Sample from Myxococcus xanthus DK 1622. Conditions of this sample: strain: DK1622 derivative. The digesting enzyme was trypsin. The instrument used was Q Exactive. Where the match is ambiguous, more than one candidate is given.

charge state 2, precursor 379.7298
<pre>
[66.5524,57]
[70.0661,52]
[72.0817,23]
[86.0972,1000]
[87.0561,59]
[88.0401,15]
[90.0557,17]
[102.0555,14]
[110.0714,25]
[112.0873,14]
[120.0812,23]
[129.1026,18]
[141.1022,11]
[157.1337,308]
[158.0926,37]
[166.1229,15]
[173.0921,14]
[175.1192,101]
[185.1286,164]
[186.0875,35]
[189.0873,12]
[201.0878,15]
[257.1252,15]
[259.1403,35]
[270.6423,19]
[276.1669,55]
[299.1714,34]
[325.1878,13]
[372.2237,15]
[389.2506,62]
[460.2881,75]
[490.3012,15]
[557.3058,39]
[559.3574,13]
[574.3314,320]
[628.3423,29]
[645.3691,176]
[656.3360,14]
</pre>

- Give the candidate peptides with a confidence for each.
  LANALTR (0.99)

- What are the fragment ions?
  86.0972 (L/I immonium); 87.0561 (N immonium); 112.0873 (R-NH3 immonium); 157.1337 (a2); 158.0926 (y1-NH3); 175.1192 (y1); 185.1286 (b2); 186.0875 (internal AN); 257.1252 (internal ANA); 259.1403 (y2-NH3); 276.1669 (y2); 299.1714 (b3); 372.2237 (y3-NH3); 389.2506 (y3); 460.2881 (y4); 557.3058 (y5-NH3); 574.3314 (y5); 628.3423 (y6-NH3); 645.3691 (y6)

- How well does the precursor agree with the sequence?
  Taking 379.7296 as the calculated m/z, the error equals +0.5 ppm.